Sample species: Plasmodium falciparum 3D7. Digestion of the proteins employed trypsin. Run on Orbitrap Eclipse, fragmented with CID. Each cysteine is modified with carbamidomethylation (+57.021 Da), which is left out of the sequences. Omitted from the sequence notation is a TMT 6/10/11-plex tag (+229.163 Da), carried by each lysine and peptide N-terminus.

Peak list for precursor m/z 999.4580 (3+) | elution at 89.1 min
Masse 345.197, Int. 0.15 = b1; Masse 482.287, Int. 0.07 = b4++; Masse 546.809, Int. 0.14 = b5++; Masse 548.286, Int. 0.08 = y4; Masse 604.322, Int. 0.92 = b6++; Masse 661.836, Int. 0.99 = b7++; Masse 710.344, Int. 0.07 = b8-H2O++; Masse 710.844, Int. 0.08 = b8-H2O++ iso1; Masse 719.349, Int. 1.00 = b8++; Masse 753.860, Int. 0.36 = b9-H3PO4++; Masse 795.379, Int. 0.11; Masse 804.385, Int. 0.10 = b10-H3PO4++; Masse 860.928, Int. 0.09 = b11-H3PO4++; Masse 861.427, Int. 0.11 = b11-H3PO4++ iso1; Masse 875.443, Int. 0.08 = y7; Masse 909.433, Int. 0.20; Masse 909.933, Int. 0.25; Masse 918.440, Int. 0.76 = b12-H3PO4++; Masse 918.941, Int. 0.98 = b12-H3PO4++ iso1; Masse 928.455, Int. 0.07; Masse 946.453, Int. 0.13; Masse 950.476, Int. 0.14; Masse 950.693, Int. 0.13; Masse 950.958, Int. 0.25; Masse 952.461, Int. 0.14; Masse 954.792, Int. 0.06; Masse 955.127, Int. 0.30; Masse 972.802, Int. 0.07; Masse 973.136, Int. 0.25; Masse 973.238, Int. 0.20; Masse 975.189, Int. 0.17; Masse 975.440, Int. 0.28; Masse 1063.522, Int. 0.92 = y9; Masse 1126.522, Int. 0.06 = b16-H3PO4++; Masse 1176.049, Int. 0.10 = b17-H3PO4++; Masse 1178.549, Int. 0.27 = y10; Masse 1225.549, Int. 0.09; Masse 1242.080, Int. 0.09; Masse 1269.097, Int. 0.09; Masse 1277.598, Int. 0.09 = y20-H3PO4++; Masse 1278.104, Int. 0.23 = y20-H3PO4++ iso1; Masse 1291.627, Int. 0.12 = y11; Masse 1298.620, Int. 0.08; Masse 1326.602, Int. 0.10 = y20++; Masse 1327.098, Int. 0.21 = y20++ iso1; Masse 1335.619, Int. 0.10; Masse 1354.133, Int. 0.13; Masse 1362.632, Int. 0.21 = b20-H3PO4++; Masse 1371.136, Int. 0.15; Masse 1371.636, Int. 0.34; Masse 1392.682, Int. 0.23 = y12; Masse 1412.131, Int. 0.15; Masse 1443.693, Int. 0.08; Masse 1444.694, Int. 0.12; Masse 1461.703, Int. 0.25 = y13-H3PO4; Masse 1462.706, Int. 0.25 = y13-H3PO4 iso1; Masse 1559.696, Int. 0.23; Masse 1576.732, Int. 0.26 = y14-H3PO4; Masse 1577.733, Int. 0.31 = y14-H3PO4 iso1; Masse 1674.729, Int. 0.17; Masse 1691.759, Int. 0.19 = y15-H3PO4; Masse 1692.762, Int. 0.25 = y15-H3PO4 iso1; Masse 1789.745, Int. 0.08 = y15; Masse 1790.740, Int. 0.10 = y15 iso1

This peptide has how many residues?
Residue count: 21.

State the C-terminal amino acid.
Residue: arginine (R).

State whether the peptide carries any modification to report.
Yes. Present: phosphorylation on S9.

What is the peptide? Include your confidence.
{"DNFKEDDDS[+79.9663]TLDTSNNVMLER": "near certain"}

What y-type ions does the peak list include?
y4, y7, y9, y10, y11, y12, y15 and y20.

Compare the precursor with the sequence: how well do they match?
The calculated m/z equals 999.4581; accordingly, the error equals -0.1 ppm.

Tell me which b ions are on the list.
b1, b4, b5, b6, b7 and b8.